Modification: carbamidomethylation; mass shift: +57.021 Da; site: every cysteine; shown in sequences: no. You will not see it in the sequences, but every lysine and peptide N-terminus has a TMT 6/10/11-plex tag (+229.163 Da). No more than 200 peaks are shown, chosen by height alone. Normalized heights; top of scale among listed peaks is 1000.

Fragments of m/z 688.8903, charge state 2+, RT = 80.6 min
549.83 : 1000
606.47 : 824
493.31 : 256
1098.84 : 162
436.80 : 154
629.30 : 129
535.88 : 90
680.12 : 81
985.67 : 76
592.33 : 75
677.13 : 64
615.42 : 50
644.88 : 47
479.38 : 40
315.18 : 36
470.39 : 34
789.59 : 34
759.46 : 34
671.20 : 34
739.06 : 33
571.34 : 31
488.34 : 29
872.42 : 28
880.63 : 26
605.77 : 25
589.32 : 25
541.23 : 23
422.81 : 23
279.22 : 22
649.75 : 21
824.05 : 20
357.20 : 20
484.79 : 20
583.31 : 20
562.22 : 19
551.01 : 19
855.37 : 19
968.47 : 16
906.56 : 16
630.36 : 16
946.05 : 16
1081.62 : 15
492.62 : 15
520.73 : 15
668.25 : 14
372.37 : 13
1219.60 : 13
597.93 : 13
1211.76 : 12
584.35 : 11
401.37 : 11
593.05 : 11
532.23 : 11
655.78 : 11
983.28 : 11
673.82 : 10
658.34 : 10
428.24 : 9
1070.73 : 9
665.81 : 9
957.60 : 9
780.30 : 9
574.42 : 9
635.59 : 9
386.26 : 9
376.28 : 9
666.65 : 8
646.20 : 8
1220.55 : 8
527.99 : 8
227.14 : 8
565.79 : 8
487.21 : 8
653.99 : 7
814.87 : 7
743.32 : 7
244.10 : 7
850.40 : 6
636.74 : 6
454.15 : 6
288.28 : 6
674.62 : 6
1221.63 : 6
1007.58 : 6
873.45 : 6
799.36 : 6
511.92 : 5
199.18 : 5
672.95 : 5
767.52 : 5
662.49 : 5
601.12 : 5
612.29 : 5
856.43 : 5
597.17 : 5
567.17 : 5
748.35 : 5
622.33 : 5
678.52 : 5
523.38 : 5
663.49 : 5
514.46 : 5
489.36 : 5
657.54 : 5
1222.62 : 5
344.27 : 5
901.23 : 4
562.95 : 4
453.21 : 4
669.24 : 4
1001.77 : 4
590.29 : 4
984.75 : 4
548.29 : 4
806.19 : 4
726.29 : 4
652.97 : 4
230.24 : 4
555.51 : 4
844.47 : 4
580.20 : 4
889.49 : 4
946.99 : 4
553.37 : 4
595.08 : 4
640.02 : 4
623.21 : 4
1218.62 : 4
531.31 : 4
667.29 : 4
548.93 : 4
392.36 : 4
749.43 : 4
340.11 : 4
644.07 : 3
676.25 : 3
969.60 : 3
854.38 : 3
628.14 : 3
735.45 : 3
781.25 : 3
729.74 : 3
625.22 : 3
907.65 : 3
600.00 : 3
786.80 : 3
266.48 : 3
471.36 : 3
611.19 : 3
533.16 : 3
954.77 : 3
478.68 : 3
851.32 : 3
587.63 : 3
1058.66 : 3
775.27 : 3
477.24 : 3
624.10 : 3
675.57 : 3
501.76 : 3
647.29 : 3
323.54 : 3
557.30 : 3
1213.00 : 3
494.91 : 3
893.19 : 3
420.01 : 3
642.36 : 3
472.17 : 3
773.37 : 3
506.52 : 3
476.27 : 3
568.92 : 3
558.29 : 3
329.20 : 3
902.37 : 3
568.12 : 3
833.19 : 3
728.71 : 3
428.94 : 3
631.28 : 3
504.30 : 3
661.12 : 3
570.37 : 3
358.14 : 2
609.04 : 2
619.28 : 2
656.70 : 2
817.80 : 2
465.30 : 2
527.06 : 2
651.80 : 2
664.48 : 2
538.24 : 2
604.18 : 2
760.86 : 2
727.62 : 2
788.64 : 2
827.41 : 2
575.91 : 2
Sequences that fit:
1) RQDNEILIF	very high
Mass error: -0.2 ppm
Bonds covered: 5 of 8
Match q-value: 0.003
Species: Homo sapiens
Specificity: one end was not made by the enzyme
Order taken from the database: R1-D3, N4-E5
Interpreted peaks:
y2: 279.22
b3: 629.30
b5: 872.42
b5++: 436.80
b6: 985.67
b6++: 493.31
b7: 1098.84
b7++: 549.83
b8++: 606.47
p-H2O++: 680.12
b3 13C: 630.36
b5 13C: 873.45

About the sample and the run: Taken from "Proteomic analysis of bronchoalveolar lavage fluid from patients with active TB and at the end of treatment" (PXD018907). Organism of origin: Homo sapiens. Exploratory study of the host proteome in bronchoalveolar lavage fluid supernatant from tuberculosis patients, comparing active pretreatment TB cases with clinically cured patients at the end of standard 6-month therapy (one of whom later relapsed). All ten patient samples were multiplexed in a single TMT 10-plex set and fractionated into 10 fractions before LC-MS. Sample details: material: bronchoalveolar lavage fluid supernatant; mixed groups: active TB pretreatment and end of treatment in one TMT set; extract: albumin and IgG depleted, C18 StageTip fractionated peptides; fraction: fraction 3. Proteolysis was carried out with trypsin. Instrument: Orbitrap Fusion Lumos (fragmentation by CID). Fragment tolerance: 0.5 m/z.